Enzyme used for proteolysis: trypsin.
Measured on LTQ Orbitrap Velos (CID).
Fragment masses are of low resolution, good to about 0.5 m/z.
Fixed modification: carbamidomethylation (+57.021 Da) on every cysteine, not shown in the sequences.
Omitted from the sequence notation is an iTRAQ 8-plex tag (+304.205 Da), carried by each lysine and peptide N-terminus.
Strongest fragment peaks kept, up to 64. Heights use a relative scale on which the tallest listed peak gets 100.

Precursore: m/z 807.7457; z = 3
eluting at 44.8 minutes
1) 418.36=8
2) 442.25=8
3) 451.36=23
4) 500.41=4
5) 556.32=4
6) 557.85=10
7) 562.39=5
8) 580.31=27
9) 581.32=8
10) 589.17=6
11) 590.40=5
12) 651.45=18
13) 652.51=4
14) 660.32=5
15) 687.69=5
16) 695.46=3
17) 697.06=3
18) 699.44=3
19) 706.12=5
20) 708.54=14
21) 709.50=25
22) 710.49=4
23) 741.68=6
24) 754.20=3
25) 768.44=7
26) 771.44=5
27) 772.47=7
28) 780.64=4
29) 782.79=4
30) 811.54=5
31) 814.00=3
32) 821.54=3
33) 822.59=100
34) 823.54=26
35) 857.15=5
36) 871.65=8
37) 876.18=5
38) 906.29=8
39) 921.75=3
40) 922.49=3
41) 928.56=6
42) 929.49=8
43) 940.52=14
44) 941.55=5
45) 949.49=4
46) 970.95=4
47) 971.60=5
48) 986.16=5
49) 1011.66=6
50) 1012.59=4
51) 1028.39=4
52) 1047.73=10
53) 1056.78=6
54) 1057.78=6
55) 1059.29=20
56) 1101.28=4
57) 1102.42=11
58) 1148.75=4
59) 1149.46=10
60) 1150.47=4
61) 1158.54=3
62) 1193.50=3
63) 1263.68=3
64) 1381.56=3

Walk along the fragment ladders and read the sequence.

The precursor is at m/z 807.7457, its charge is 3+, and its neutral mass is 2420.215 Da.

From a start of water plus a proton (19.018), the y ions read from the C-terminal end:
y1 451.36: +432.34 = K(+304.21)
y3 651.45: +200.09 = a gap consistent with A + E, or L/I + S, or T + V
y4 811.54: +160.09 = C(+57.02)
y5 940.52: +128.98 = E
y6 1011.66: +71.14 = A
y7 1158.54: +146.88 = tentatively F, or M(+15.99)
The whole peptide (MH+) lies 1262.68 above the last y ion, matching a gap, not read here

b ladder, read from the N-terminal end, beginning with a proton (1.007):
b1 418.36: +417.35 = L/I with the terminal +304.21
b3 709.50: +291.14 = a gap consistent with C(+57.02) + M, or Q + Y
b4 822.59: +113.09 = L/I
b6 1047.73: +225.14 = a gap consistent with P + Q
b7 1148.75: +101.02 = T
b8 1263.68: +114.93 = D

The steps fix L[291.14 Da]L[225.14 Da]TD[146.88 Da]AEC[200.09 Da]K, where a mass stands for residues that they leave open. L stands for leucine or isoleucine, which have the same mass.

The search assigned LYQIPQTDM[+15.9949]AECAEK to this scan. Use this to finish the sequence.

291.14 = YQ (calculated 291.122)
225.14 = PQ (calculated 225.111)
146.88 = M[+15.9949] (calculated 147.035)
200.09 = AE (calculated 200.080)
The whole peptide comes to 2420.218 Da, against 2420.215 measured.

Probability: 99%
Peaks accounted for:
451.36  y1
651.45  y3
811.54  y4
940.52  y5
1011.66  y6
1158.54  y7
857.15  y12 2+
418.36  b1
709.50  b3
822.59  b4
1047.73  b6
1148.75  b7
1263.68  b8
986.16  b14 2+
562.39  y2-H2O
922.49  y5-H2O
652.51  y3 13C
710.49  b3 13C
823.54  b4 13C
941.55  y5 13C
1012.59  y6 13C